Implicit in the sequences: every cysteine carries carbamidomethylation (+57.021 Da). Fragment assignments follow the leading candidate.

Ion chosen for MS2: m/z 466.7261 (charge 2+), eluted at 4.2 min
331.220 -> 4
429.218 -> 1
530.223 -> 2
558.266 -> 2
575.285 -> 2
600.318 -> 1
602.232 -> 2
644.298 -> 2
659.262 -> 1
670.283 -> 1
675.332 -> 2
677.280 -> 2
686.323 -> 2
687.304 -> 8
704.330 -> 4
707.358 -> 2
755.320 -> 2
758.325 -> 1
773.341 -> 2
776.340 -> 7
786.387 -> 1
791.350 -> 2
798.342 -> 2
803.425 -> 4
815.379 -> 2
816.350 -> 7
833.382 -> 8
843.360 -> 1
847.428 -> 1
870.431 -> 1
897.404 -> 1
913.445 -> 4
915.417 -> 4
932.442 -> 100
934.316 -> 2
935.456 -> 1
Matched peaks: y2+ = 331.220, y3-NH3+ = 429.218, internal-EEDR = 530.223, y4-NH3+ = 558.266, y4+ = 575.285, b5+ = 602.232, y5-H2O+ = 686.323, y5-NH3+ = 687.304, y5+ = 704.330, b6+ = 758.325, y6-H2O+ = 815.379, y6-NH3+ = 816.350, y6+ = 833.382, precursor+ = 932.442
Suggested sequence: VEEEDRR
Reliability: secure
Close rivals: none
Monoisotopic mass: 931.4359 Da | Cleavages seen: 5 of 6 | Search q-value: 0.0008

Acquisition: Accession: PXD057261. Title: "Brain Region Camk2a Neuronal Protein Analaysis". The sample was prepared from Mus musculus. The proteins were cleaved with trypsin. Instrument for these spectra: timsTOF Pro.